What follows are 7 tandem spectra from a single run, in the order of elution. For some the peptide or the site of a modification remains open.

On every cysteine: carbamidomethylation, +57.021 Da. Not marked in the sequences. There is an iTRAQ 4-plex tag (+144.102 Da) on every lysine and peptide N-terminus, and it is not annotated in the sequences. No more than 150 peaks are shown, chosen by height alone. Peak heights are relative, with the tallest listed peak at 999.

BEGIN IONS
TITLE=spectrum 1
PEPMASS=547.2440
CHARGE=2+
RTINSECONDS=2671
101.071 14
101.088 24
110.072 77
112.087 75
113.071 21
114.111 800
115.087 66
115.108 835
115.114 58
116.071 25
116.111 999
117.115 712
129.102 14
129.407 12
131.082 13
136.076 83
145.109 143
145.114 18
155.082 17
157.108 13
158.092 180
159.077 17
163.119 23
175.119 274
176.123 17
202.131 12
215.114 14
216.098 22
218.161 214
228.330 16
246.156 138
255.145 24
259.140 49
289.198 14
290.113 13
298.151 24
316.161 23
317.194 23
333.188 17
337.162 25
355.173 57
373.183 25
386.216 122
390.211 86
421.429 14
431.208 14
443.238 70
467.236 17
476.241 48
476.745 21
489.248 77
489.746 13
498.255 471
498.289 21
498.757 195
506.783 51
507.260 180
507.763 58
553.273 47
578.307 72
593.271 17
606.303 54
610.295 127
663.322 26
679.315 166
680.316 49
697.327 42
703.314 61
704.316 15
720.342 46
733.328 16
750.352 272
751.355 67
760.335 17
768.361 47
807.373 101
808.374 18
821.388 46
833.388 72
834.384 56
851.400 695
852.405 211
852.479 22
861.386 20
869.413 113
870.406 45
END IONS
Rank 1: TAS[Phospho]GYGGTR
Assignment confidence: high, 98%
Close rivals: n/a
Modifications: phosphorylation on S3
Chemical formula: C39[13C]3H69N13[15N]O18P
Calculated monoisotopic mass: 1092.4723 Da
Error: +1.1 ppm
Observed mass: 1092.473 Da
Order taken from the database: G7-T8
Peak identities:
mz,ion
112.087,imm. R-NH3
114.111,tag reporter
115.108,tag reporter
115.114,tag reporter
116.111,tag reporter
117.115,tag reporter
131.082,internal GT-CO
136.076,imm. Y
145.109,intact tag
157.108,y1-H2O
158.092,y1-NH3
159.077,internal GT
175.119,y1
176.123,y1 M+1
216.098,internal GGT
218.161,a1
246.156,b1
259.140,y2-NH3
289.198,a2
316.161,y3-NH3
317.194,b2
333.188,y3
373.183,y4-NH3
386.216,b3-H3PO4
390.211,y4
443.238,b4-H3PO4
498.255,precursor-H3PO4++
498.757,precursor-H3PO4++ M+1
553.273,y5
593.271,y6-NH3
606.303,b5-H3PO4
610.295,y6
663.322,b6-H3PO4
679.315,y7-H3PO4
680.316,y7-H3PO4 M+1
720.342,b7-H3PO4
750.352,y8-H3PO4
751.355,y8-H3PO4 M+1
821.388,b8-H3PO4

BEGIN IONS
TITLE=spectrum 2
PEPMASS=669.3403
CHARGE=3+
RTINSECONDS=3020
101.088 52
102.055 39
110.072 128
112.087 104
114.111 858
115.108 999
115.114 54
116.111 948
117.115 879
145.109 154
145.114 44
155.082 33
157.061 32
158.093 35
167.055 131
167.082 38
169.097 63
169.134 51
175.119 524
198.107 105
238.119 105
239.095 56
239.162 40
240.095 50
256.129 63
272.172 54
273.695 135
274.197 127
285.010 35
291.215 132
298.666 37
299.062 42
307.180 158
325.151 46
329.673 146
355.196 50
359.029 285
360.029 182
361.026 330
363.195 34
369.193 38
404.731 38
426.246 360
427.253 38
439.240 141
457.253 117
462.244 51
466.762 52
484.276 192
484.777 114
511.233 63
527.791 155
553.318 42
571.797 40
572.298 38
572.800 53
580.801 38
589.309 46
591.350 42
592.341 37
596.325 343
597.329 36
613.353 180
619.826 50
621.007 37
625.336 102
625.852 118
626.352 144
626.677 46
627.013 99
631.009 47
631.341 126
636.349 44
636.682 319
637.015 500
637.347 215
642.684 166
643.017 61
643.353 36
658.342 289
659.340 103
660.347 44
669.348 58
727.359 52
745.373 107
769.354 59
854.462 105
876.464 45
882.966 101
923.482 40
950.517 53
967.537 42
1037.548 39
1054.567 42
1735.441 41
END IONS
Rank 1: RNSSS[Phospho]PVSPASVPGQRR
Assignment confidence: fairly high, 85%
Close rivals: n/a
Modifications: phosphorylation on S5
Chemical formula: C76[13C]3H137N29[15N]O29P
Calculated monoisotopic mass: 2004.9976 Da
Error: +0.7 ppm
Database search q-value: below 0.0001
Observed mass: 2004.999 Da
Order taken from the database: R1-S5, P6-V7, P9-V12, P13-R16
Peak identities:
mz,ion
112.087,imm. R-NH3
114.111,tag reporter
115.108,tag reporter
115.114,tag reporter
116.111,tag reporter
117.115,tag reporter
145.109,intact tag
158.093,y1-NH3
175.119,y1
238.119,internal SPA-H2O
256.129,internal SPA
298.666,y5-NH3++
307.180,y5++
329.673,b5-H3PO4++
355.196,internal VSPA
439.240,internal PGQR
484.276,y9++
484.777,y9++ M+1
511.233,b8-H2O++
527.791,y10++
596.325,y5-NH3
597.329,y5-NH3 M+1
613.353,y5
625.852,y12++
626.352,y12++ M+1
636.682,precursor-H3PO4+++
637.015,precursor-H3PO4+++ M+1
637.347,precursor-H3PO4+++ M+2
658.342,b5-H3PO4
659.340,b5-H3PO4 M+1
660.347,b5-H3PO4 M+2
854.462,b7-H3PO4
950.517,y9-NH3
967.537,y9
1037.548,y10-NH3
1054.567,y10

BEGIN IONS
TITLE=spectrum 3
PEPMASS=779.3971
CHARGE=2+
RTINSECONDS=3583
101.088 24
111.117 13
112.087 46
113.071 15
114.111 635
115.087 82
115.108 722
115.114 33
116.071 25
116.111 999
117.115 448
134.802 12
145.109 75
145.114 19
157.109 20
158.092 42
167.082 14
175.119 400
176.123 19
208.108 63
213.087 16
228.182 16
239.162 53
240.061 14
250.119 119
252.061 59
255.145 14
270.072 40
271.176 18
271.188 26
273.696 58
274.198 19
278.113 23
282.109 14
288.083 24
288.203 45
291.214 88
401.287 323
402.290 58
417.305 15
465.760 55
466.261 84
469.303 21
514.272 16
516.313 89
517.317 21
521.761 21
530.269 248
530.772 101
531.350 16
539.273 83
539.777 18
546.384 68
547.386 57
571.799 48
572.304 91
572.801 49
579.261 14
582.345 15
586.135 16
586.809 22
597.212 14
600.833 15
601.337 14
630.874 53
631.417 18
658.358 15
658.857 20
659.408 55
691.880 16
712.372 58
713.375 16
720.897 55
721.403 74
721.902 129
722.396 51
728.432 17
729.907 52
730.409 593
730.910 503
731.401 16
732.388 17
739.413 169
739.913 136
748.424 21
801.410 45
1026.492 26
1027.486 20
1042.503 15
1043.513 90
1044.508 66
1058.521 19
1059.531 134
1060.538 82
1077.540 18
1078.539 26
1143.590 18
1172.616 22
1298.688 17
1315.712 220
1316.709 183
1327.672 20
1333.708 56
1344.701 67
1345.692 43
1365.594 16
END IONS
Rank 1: KNQS[Phospho]SEDILR
Assignment confidence: fairly high, 95%
Close rivals: n/a
Modifications: phosphorylation on S4
Chemical formula: C56[13C]6H109N18[15N]2O24P
Calculated monoisotopic mass: 1556.7803 Da
Error: -0.4 ppm
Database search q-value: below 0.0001
Observed mass: 1556.780 Da
Order taken from the database: S5-E6
Peak identities:
mz,ion
112.087,imm. R-NH3
114.111,tag reporter
115.108,tag reporter
115.114,tag reporter
116.111,tag reporter
117.115,tag reporter
145.109,intact tag
157.109,y1-H2O
158.092,y1-NH3
175.119,y1
176.123,y1 M+1
271.176,y2-NH3
288.203,y2
401.287,y3
402.290,y3 M+1
417.305,b1
516.313,y4
517.317,y4 M+1
530.269,b7-H3PO4++
530.772,b7-H3PO4++ M+1
531.350,b2
579.261,b7++
586.809,b8-H3PO4++
631.417,a3
659.408,b3
728.432,b4-H3PO4
730.409,precursor-H3PO4++
730.910,precursor-H3PO4++ M+1
732.388,y6
801.410,y7-H3PO4
1043.513,y9-H3PO4
1044.508,y9-H3PO4 M+1
1059.531,b7-H3PO4
1060.538,b7-H3PO4 M+1
1172.616,b8-H3PO4

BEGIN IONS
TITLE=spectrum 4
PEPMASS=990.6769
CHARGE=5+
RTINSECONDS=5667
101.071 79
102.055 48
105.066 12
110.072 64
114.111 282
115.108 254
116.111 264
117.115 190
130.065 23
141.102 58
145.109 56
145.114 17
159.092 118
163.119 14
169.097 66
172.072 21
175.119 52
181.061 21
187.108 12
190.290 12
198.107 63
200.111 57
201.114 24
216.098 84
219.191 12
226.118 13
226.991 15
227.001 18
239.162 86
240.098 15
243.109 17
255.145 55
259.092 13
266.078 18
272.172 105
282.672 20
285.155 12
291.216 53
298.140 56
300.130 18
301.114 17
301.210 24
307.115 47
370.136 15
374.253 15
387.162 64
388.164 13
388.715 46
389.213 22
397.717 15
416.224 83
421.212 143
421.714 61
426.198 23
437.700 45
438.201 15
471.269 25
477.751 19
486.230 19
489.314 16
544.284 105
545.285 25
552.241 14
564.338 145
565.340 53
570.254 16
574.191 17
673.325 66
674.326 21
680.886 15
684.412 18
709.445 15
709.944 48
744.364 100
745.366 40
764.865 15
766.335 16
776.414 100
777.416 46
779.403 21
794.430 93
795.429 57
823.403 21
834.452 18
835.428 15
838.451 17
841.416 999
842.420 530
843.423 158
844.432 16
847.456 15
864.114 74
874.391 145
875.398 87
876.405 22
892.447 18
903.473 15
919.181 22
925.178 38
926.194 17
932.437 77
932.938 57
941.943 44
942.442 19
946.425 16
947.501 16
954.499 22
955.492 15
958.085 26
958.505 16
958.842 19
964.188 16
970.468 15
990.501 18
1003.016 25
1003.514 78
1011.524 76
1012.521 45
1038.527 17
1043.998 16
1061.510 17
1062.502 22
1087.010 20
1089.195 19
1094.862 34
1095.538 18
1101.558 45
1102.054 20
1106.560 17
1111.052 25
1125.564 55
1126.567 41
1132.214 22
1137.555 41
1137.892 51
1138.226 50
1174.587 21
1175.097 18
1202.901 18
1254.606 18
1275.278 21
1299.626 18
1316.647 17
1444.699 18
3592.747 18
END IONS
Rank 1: none found
Observed mass: 4948.348 Da

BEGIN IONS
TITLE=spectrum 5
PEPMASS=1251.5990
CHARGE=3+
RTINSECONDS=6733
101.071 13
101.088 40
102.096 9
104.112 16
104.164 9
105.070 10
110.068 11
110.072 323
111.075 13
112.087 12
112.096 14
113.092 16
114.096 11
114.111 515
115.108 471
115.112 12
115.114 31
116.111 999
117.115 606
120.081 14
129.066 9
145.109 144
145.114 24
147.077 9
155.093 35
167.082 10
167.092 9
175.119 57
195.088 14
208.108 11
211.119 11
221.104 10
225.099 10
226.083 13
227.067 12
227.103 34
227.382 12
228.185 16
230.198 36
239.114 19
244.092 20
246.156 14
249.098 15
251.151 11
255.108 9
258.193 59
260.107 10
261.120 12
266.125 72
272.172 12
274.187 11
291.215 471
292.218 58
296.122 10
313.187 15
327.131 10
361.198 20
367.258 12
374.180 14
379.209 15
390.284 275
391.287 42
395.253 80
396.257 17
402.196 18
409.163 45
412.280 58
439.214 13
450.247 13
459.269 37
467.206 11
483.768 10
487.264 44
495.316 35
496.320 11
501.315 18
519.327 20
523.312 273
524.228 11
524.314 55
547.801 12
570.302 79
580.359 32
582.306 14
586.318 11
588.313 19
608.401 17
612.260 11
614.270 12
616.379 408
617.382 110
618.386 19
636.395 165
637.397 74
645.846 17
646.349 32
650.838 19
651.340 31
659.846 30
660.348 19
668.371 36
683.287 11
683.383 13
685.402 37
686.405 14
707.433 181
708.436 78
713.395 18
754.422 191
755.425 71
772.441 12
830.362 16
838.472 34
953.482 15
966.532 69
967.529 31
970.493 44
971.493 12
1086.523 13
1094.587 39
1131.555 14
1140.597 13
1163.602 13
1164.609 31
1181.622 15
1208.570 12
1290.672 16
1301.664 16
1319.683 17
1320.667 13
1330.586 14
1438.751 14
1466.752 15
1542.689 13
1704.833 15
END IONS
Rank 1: not identified
Observed mass: 3751.775 Da

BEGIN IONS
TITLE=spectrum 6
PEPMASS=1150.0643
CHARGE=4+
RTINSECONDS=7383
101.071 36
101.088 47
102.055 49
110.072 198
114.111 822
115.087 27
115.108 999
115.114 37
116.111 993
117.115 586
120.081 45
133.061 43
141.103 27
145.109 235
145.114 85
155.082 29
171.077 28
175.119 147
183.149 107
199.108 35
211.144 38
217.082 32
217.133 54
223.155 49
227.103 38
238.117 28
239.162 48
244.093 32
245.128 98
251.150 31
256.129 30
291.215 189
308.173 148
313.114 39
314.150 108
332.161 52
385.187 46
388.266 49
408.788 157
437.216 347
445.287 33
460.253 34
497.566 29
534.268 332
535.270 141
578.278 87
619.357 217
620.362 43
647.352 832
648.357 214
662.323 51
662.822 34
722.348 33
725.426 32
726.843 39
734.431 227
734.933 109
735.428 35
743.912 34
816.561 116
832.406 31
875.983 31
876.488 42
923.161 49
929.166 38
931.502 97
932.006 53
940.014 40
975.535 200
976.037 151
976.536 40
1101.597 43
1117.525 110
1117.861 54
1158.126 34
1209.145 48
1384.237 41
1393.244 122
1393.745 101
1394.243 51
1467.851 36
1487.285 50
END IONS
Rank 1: none found
Observed mass: 4596.228 Da

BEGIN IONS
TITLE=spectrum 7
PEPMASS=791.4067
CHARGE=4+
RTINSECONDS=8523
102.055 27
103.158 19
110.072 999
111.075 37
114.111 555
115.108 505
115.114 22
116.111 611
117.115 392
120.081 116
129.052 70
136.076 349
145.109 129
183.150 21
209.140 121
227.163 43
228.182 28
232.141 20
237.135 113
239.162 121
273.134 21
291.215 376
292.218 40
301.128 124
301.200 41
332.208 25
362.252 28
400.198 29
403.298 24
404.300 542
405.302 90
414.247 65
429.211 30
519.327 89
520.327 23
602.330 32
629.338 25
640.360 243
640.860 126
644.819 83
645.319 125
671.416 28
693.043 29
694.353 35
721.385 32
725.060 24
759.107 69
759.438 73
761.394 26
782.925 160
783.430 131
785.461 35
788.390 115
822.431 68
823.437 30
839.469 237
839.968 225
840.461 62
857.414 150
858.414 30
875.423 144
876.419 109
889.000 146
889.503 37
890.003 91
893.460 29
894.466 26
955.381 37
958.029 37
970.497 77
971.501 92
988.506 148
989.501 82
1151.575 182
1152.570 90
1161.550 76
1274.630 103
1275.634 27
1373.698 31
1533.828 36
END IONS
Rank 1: SLS[Phospho]TSGESLYHVLGLDKNATSDDIK
Assignment confidence: medium, 80%
Close rivals: SLSTS[Phospho]GESLYHVLGLDKNATSDDIK (very low, 10%); SLST[Phospho]SGESLYHVLGLDKNATSDDIK (very low, 5%)
Same sequence; the site is what is uncertain.
Observed mass: 3161.598 Da
Peak identities, taking the likeliest candidate:
mz,ion
102.055,imm. E
110.072,imm. H
111.075,imm. H M+1
114.111,tag reporter
115.108,tag reporter
115.114,tag reporter
116.111,tag reporter
117.115,tag reporter
136.076,imm. Y
145.109,intact tag
209.140,internal HV-CO
232.141,b1
237.135,internal HV
273.134,internal YH-CO
291.215,y1
292.218,y1 M+1
301.128,internal YH
400.198,internal YHV
404.300,y2
405.302,y2 M+1
414.247,b3-H3PO4
519.327,y3
520.327,y3 M+1
602.330,b5-H3PO4
640.360,y9++
640.860,y9++ M+1
644.819,b11-H3PO4++
645.319,b11-H3PO4++ M+1
693.043,y16+++
694.353,b12-H3PO4++
721.385,y5
782.925,y12++
783.430,y12++ M+1
788.390,b7-H3PO4
822.431,y6
823.437,y6 M+1
839.469,y13++
839.968,y13++ M+1
875.423,b8-H3PO4
876.419,b8-H3PO4 M+1
889.000,y14++
889.503,y14++ M+1
955.381,b8-H2O
988.506,b9-H3PO4
1151.575,b10-H3PO4
1152.570,b10-H3PO4 M+1

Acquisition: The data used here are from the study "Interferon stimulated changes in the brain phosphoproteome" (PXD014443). Sample origin: Mus musculus. Sample details: material: primary astrocytes; extract: singly phosphorylated peptides; fraction: 2. Protein digestion was performed with trypsin. These spectra were measured on Q Exactive.